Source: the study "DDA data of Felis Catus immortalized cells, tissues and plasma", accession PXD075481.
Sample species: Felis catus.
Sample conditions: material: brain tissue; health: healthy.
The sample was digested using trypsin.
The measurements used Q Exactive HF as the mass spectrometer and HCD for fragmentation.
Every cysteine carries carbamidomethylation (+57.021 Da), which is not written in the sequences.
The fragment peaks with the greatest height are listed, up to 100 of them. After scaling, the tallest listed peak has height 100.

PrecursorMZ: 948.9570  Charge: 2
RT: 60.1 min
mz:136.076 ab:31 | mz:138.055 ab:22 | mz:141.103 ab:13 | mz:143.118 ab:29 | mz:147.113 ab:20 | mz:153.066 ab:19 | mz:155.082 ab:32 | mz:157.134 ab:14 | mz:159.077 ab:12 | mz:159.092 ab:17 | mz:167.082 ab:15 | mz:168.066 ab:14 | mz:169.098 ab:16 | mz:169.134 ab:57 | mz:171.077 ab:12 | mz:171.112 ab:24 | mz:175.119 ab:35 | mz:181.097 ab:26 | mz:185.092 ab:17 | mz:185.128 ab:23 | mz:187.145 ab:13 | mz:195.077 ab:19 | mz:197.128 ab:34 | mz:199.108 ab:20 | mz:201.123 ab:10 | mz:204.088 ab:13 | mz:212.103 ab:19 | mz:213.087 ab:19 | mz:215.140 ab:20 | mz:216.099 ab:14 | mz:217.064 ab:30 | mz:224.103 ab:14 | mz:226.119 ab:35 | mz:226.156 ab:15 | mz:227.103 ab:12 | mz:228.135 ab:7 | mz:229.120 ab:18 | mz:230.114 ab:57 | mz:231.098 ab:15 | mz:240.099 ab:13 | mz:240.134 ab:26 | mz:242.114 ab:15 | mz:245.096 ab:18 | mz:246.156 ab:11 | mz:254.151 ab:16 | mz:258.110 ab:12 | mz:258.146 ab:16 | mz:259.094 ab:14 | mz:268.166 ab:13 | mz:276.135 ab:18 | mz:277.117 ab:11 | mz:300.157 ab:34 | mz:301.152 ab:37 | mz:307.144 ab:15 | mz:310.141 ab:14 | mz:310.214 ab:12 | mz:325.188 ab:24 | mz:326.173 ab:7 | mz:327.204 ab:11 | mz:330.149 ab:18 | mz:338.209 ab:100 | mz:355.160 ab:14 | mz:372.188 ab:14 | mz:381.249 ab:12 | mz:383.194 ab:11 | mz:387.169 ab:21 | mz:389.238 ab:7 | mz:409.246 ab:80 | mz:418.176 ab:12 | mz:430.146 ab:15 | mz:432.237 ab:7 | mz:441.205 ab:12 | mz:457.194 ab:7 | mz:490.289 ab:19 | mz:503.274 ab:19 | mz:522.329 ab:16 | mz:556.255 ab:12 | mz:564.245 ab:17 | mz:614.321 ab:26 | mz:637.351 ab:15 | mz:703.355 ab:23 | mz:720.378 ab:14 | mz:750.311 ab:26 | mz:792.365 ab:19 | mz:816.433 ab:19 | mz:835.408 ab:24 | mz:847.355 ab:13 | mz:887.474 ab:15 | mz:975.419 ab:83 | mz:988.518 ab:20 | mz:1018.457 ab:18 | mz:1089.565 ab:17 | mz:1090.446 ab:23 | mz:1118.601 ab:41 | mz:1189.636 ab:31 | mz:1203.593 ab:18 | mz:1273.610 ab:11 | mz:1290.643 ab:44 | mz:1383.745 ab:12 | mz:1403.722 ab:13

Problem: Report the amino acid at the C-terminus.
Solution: Lysine, K.

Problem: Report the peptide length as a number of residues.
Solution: Length: 17 residues.

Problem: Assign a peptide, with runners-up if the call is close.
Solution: [Gln->pyro-Glu]-QLLALDAVDPQGEEQCK (prob. 0.99)

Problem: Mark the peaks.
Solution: 147.113 = y1, 307.144 = y2, 564.245 = y4, 750.311 = y6, 975.419 = y8, 1090.446 = y9, 338.209 = b3, 409.246 = b4, 522.329 = b5, 637.351 = b6, 418.176 = y3-NH3, 197.128 = a2, 310.214 = a3, 381.249 = a4, 300.157 = ALD internal, 383.194 = AVDP internal
Apparently also in the isolation window: TQAASWSDPTEETGPVAGILDTETLEK/3 at m/z 949.45, with 230.114 = b2, 301.152 = b3, 372.188 = b4, 389.238 = y3, 490.289 = y4, 720.378 = y6, 835.408 = y7, 847.355 = b8, 1118.601 = y10, 1189.636 = y11